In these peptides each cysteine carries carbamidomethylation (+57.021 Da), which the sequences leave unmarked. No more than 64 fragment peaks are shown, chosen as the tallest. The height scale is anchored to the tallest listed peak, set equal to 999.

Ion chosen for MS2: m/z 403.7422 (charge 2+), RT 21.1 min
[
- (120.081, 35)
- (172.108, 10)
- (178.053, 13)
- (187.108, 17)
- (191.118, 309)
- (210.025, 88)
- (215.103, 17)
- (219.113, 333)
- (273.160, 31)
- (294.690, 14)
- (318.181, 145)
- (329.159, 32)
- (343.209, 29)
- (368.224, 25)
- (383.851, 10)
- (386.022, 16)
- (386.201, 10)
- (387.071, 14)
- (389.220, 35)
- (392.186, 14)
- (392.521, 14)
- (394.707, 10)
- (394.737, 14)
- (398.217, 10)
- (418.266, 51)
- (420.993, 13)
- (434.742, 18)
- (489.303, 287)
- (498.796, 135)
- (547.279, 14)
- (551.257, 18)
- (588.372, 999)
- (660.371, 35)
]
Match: AFVASAIK - very high
Mods: none; Calculated monoisotopic mass: 805.4698 Da; Precursor error: +0.1 ppm; Intensity explained: 81%; Cleavages seen: 5 of 7
Annotated peaks:
[
- (120.081, 35) Imm-F
- (172.108, 10) none
- (178.053, 13) none
- (187.108, 17) none
- (191.118, 309) a2
- (210.025, 88) none
- (215.103, 17) none
- (219.113, 333) b2
- (273.160, 31) none
- (294.690, 14) y6 2+
- (318.181, 145) b3
- (329.159, 32) none
- (343.209, 29) none
- (368.224, 25) y7 2+
- (383.851, 10) none
- (386.022, 16) none
- (386.201, 10) none
- (387.071, 14) none
- (389.220, 35) b4
- (392.186, 14) none
- (392.521, 14) none
- (394.707, 10) none
- (394.737, 14) precursor-H2O 2+
- (398.217, 10) none
- (418.266, 51) y4
- (420.993, 13) none
- (434.742, 18) none
- (489.303, 287) y5
- (498.796, 135) none
- (547.279, 14) none
- (551.257, 18) none
- (588.372, 999) y6
- (660.371, 35) b7
]

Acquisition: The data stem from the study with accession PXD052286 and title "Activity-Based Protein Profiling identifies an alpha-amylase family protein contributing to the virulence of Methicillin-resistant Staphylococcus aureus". The sample was prepared from Staphylococcus aureus. Experimental condition: strain: USA300 JE2; material: cells; medium: tryptic soy agar with 100 mM MgCl2; time: 24 h growth; extract: streptavidin enrichment of probe-labelled proteins. Cleavage enzyme: trypsin. Acquisition: CID on LTQ Orbitrap.